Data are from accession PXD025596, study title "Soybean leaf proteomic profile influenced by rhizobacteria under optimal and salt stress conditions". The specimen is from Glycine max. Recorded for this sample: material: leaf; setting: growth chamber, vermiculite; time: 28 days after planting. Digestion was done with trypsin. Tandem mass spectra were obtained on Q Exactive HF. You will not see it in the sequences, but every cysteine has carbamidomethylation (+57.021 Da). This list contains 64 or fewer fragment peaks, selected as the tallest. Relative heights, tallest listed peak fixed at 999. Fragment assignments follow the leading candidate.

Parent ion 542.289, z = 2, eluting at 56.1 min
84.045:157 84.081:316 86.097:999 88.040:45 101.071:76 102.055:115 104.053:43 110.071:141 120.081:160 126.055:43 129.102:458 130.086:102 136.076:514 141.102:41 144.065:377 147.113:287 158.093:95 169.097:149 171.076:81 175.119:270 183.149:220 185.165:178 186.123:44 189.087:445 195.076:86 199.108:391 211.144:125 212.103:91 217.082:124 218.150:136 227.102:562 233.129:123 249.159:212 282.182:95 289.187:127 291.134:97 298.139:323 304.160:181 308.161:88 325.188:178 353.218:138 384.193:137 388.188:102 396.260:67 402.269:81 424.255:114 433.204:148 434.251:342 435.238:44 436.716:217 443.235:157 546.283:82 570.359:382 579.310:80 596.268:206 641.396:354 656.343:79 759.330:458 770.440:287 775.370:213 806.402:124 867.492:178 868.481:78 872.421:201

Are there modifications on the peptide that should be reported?
Negative.

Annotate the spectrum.
ion	m/z
imm(L/I)	86.097
y1-H2O	129.102
a2	189.087
y6	570.359
y7	641.396
y9²⁺	434.251
int. PEA	298.139
imm(K-NH3)	84.081
y1	147.113
y8	770.440
y9	867.492
imm(E-H2O)	84.045
int. APAL	353.218
y2	218.150
y3	289.187
b2	217.082
imm(E)	102.055
int. PALAA	424.255
y1-NH3	130.086
int. PAL	282.182
y4	402.269
int. PEAPAL	579.310
a1	88.040

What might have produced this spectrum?
DTPEAPALAAK
Match probability: 99%

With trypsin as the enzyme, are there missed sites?
Zero.

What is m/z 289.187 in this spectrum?
The identity of the m/z 289.187 peak is y3: the last 3 residues (AAK), charge 1+.

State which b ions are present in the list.
b2.